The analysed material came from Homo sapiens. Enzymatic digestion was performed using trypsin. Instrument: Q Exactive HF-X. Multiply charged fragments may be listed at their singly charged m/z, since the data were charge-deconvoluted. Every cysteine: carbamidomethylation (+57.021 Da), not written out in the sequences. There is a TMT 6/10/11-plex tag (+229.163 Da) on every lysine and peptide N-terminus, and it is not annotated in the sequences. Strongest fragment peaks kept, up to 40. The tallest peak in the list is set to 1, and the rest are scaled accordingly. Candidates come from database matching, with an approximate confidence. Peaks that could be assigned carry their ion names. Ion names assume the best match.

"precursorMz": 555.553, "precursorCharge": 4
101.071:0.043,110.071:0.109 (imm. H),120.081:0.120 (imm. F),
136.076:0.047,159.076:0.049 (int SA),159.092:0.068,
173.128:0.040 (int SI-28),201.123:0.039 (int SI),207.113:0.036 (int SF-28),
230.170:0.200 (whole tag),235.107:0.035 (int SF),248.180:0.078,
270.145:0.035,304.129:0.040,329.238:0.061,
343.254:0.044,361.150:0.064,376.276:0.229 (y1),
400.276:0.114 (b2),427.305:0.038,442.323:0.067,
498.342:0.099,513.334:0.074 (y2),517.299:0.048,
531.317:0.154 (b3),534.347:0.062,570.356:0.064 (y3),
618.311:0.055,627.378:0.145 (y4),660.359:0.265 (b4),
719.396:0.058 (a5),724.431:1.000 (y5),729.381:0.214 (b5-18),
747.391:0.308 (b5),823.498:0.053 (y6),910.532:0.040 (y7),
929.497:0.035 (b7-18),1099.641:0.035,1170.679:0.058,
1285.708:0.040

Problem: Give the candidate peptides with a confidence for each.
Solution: GLMESISAGSFSVPGGHK - 99%

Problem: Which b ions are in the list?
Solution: b2, b3, b4 and b5.

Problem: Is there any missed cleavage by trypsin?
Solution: None present.

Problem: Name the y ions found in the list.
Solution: y1, y2, y3, y4, y5, y6 and y7.